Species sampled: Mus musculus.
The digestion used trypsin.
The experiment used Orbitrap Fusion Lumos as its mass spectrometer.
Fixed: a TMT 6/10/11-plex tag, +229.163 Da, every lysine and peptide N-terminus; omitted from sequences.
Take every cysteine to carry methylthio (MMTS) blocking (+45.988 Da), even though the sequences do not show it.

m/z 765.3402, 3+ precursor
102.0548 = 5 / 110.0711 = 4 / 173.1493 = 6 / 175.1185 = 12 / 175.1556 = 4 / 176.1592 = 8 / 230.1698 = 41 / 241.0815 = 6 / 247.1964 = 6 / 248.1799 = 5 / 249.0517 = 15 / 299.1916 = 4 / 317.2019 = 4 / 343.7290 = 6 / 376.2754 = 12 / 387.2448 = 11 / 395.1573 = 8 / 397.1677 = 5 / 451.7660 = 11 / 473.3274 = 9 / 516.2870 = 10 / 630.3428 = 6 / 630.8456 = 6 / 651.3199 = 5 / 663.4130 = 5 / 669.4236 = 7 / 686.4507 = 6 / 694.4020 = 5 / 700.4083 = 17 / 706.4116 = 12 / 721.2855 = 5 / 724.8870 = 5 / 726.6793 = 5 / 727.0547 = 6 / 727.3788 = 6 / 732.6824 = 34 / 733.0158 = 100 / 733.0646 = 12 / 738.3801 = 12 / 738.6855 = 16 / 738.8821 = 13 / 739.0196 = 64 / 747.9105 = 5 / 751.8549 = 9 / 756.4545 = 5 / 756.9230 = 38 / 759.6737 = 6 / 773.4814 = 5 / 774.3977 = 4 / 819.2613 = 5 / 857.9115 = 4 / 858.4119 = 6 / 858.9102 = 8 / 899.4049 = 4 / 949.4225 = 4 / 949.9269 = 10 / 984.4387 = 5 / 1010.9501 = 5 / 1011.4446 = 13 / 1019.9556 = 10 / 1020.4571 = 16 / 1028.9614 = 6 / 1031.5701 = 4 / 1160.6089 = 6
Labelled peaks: 175.12 is y1; 686.45 is y4; 343.73 is y4^2; 773.48 is y5; 387.24 is y5^2; 451.77 is y6^2; 1031.57 is y7; 516.29 is y7^2; 1160.61 is y8; 630.34 is y9^2; 738.38 is y11^2; 949.42 is y15^2; 397.17 is b1; 819.26 is b5; 669.42 is y4-NH3; 756.45 is y5-NH3; 721.29 is b5-H3PO4; 732.68 is precursor-H3PO4^3; 102.05 is immonium E; 230.17 is cleaved tag; 630.85 is y9^2 13C; 738.88 is y11^2 13C
Proposed peptide: S[+79.9663]TCGDSEVEEESPGKR
Est. probability: 60%
Other contenders: ST[+79.9663]CGDSEVEEESPGKR, 40%
Too few site-determining ions to place the modification firmly.
Protein match: Bromodomain-containing protein 1 (Brd1, G5E8P1)
Protein positions: 803-818
Organism: Mus musculus
Observed mass: 2292.999 Da